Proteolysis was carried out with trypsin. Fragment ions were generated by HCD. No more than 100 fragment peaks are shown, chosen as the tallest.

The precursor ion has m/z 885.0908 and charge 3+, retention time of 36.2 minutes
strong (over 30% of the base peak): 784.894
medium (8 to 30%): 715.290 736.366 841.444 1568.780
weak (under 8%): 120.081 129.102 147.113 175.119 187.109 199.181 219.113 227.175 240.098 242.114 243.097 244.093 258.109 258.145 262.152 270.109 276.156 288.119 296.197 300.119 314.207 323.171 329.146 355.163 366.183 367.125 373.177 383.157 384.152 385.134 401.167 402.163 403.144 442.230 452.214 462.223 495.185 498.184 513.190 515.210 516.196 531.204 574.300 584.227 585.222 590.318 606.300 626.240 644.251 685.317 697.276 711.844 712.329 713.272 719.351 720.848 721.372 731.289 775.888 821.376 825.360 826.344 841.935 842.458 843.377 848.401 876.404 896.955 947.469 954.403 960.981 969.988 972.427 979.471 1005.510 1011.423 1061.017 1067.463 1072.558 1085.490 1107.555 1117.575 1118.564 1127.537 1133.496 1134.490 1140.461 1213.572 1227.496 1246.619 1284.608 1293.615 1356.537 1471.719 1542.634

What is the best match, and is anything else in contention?
1) (+42.01)-AEGTDQAEQLPPQEGLVEEKGEEK - 99%

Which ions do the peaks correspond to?
- 147.113: y1
- 276.156: y2
- 462.223: y4
- 590.318: y5
- 719.351: y6
- 848.401: y7
- 947.469: y8
- 1117.575: y10
- 1246.619: y11
- 1471.719: y13
- 736.366: y13(2+)
- 1568.780: y14
- 784.894: y14(2+)
- 841.444: y15(2+)
- 969.988: y17(2+)
- 1005.510: y18(2+)
- 243.097: b2
- 300.119: b3
- 401.167: b4
- 516.196: b5
- 644.251: b6
- 715.290: b7
- 129.102: y1-18
- 258.145: y2-18
- 775.888: y14-18(2+)
- 896.955: y16-17(2+)
- 960.981: y17-18(2+)
- 1061.017: y19-17(2+)
- 383.157: b4-18
- 498.184: b5-18
- 626.240: b6-18
- 697.276: b7-18
- 1067.463: b10-18
- 240.098: int(EQ-18)
- 244.093: int(DQ)
- 258.109: int(EQ)
- 270.109: int(EGT-18)
- 288.119: int(EGT)
- 323.171: int(PPQ)
- 329.146: int(QAE)
- 355.163: int(PQE)
- 402.163: int(GTDQ)
- 403.144: int(EGTD)
- 442.230: int(AEQL)
- 452.214: int(PPQE)

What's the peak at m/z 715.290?
The signal at m/z 715.290 corresponds to b7, namely the first 7 residues (AEGTDQA), charge 1+.